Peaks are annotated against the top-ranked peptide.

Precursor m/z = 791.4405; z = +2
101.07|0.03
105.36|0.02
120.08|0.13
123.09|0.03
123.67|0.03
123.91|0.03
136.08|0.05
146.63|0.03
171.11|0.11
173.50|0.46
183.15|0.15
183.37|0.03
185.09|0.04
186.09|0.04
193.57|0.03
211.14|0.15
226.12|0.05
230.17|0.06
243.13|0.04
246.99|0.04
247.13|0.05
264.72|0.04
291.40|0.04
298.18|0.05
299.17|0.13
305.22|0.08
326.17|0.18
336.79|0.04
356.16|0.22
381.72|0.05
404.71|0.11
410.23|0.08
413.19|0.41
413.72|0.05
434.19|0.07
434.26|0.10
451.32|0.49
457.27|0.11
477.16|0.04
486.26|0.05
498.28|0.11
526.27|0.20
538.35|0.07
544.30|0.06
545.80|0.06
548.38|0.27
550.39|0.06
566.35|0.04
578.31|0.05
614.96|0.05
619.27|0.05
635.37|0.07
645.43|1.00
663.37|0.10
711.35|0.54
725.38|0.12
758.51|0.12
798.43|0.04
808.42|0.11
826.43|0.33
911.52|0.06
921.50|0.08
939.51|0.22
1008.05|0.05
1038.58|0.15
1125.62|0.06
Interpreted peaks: 247.13 -> y(2) +DI | 457.27 -> y(4) +PL | 544.30 -> y(5) +S | 434.26 -> b(1) +[+304.2071]-E | 578.31 -> b(3) +SG | 725.38 -> b(4) +F | 826.43 -> b(5) +T | 939.51 -> b(6) +I | 1038.58 -> b(7) +V | 1125.62 -> b(8) +S | 808.42 -> b(5)-H2O | 921.50 -> b(6)-H2O | 798.43 -> a(5) | 911.52 -> a(6) | 120.08 -> imm F | 305.22 -> whole tag
Best match: [+304.2071]-ESGFTIVSPLDI
Reliability: 99%
Elemental formula: C66[13C]7H117N13[15N]2O23
Monoisotopic mass: 1580.8622 Da
Mass error: +2.7 ppm
Share of listed intensity explained: 22%
Bond coverage: 8 of 11
Protein: TBC1 domain family member 5 (Tbc1d5, Q80XQ2)
Taxon: Mus musculus
Residues whose order the peaks leave open: S2-G3, P9-L10, D11-I12

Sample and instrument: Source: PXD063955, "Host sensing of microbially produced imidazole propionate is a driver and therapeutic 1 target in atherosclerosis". Organism(s): Mus musculus. The study tests whether the microbial metabolite imidazole propionate (ImP) drives atherosclerosis through the imidazoline-1 receptor in myeloid cells. Mouse bone marrow-derived macrophages and embryonic fibroblasts were treated in vitro with or without ImP (10 µM), with or without the receptor antagonist AGN192403, for 3 h, then analysed by proteomics and phosphoproteomics. Digestion protease: trypsin. Note that the data were acquired on Orbitrap Fusion with HCD fragmentation.